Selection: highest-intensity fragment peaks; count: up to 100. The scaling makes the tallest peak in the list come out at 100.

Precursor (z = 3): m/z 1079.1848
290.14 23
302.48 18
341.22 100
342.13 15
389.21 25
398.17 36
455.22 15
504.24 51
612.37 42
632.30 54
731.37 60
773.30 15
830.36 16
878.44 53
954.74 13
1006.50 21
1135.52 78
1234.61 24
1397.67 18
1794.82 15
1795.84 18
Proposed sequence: IVQIGTPEDILM(ox)DPANDYVEQFVQDVDR, probability 0.90
Molecular formula: C141H219N35O50S; Precursor error: -2.0 ppm; Backbone bonds with an ion: 13 of 27; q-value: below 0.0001; Neutral mass: 3234.533 Da; Stretches of unproven order: I1-Q3, I4-T6, P7-D13, P14-D17, D27-R28
Peaks accounted for:
y2	290.14
y3	389.21
y4	504.24
y5	632.30
y6	731.37
y7	878.44
y8	1006.50
y9	1135.52
y10	1234.61
y11	1397.67
y15	1794.82
b3	341.22
b6	612.37
int PED	342.13
int DPAN	398.17
y15 13C	1795.84

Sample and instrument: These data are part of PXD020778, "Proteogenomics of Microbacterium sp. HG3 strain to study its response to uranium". Origin (species): Microbacterium sp. Digestion of the proteins employed trypsin. Acquired on Q Exactive HF.